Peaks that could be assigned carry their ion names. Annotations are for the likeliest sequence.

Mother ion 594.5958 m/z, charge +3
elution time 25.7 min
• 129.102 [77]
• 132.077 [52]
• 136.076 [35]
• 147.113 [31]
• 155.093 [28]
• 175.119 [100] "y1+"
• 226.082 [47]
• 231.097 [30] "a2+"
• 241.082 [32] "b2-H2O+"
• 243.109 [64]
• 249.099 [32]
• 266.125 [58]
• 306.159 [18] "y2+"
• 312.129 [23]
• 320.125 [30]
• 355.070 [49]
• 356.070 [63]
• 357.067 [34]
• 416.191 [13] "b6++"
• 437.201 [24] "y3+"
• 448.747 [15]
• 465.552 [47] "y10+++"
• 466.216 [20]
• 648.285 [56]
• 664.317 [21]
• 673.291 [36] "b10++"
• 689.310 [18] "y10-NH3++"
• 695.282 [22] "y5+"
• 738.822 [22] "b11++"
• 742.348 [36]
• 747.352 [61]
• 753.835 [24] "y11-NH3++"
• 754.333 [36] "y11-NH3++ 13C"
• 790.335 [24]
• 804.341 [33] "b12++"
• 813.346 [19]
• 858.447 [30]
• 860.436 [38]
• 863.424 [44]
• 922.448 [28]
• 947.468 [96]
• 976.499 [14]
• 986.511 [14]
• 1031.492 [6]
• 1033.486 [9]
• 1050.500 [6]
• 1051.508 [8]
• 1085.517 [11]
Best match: EEEMRRQQEEMMR - 90%
Modified residues: none; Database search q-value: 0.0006; Organism: Mus musculus; Stretches of unproven order: M4-R6

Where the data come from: Sample species: Mus musculus. The peptides come from proteins digested with trypsin. Precursors were fragmented using HCD; instrument: Q Exactive HF-X.